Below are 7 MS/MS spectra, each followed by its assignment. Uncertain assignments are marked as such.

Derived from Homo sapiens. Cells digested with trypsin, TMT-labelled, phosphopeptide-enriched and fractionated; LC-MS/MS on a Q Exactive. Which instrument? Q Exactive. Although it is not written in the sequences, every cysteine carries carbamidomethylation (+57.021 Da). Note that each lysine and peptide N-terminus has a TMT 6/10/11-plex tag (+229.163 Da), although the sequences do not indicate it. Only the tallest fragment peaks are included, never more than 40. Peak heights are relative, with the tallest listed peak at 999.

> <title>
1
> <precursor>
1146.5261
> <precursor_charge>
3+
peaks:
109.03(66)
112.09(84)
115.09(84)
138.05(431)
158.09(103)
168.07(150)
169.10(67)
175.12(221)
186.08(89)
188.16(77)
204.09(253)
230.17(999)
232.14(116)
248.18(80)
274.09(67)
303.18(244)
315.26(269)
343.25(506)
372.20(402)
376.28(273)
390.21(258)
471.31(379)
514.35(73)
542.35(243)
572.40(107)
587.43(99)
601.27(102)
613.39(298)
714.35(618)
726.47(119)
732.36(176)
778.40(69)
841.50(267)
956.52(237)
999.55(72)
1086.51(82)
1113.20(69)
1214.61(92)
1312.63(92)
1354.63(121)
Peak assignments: no ion series assigned
Top hit: not identified

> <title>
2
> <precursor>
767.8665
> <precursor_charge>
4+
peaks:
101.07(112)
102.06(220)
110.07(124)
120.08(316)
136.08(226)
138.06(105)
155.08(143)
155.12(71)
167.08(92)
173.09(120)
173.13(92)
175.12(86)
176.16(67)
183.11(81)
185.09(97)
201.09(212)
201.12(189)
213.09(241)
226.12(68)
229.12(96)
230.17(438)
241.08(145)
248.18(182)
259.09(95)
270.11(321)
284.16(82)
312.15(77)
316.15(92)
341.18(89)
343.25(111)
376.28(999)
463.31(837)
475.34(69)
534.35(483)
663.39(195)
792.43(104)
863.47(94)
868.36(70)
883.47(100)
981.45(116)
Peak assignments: no ion series assigned
Top hit: unassigned

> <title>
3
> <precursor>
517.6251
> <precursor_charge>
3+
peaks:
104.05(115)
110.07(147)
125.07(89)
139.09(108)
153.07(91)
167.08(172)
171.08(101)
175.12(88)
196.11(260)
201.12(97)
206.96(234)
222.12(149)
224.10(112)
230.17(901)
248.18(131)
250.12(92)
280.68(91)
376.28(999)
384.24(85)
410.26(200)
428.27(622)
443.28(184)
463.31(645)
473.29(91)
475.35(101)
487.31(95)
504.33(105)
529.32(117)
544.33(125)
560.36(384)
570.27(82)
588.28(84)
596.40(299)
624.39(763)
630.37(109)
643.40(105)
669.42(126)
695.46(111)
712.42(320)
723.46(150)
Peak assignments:
- y1 +K, 376.28
- y2 +S, 463.31
- y3 +P, 560.36
- y3 2+, 280.68
- b2 +PT, 428.27
- b4 +PV, 624.39
- b5 +V, 723.46
- y4-H3PO4, 643.40
- b2-H2O, 410.26
- a4, 596.40
- a5, 695.46
- whole tag, 230.17
Top hit: PTPVVST[Phospho]PSK (65%); alternatively PTPVVS[Phospho]TPSK (35%)
Organism: Homo sapiens

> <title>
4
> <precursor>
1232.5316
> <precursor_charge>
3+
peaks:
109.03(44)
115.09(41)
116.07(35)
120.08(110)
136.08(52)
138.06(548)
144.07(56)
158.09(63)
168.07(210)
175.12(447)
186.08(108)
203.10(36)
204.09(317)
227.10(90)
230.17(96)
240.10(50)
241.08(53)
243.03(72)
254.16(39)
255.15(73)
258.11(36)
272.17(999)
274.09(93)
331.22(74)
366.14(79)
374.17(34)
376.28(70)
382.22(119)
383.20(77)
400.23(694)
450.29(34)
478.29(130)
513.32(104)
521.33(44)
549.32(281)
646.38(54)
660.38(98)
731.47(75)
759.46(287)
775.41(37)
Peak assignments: no ion series assigned
Top hit: none found

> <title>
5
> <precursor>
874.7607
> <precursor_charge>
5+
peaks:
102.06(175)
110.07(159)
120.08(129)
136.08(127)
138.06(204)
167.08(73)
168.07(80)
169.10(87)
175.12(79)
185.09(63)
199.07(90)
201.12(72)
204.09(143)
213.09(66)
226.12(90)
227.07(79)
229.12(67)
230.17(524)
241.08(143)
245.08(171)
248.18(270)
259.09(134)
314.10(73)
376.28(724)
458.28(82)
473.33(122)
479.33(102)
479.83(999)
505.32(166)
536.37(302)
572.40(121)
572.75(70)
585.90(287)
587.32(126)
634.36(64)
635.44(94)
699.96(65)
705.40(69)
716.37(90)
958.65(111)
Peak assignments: no ion series assigned
Top hit: none found

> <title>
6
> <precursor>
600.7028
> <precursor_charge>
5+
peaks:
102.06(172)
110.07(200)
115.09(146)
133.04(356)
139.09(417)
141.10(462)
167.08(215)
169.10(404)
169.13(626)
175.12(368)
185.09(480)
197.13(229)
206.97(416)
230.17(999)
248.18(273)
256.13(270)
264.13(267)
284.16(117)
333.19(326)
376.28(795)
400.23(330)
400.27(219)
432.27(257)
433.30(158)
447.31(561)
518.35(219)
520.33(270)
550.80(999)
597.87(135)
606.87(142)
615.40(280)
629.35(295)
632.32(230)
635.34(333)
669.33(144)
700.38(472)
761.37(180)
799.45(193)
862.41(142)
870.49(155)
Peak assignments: no ion series assigned
Top hit: unidentified

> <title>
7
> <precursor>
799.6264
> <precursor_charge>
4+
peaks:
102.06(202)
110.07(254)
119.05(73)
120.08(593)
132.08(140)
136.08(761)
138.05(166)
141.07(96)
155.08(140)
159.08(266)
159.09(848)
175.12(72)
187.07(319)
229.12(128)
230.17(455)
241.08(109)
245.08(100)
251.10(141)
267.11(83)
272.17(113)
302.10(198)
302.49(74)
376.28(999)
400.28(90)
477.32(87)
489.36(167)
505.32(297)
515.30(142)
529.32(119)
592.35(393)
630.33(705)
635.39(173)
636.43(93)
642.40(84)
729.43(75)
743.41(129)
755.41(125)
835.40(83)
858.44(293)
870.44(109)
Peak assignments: no ion series assigned
Top hit: none found